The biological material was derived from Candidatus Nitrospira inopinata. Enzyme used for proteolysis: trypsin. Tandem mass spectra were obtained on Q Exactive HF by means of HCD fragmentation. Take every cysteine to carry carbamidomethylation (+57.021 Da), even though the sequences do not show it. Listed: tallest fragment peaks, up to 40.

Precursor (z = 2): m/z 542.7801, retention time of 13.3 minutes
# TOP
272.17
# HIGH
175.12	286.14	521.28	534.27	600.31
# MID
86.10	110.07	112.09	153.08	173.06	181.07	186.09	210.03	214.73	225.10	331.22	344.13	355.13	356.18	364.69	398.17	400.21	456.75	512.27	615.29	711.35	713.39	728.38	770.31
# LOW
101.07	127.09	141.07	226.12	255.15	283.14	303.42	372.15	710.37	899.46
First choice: ANADIPEQAR
Est. probability: 0.55
Ions assigned: 86.10 imm. L/I, 101.07 imm. Q, 112.09 imm. R-NH3, 175.12 y1, 186.09 b2, 355.13 b4-NH3, 372.15 b4, 600.31 y5, 713.39 y6, 899.46 y8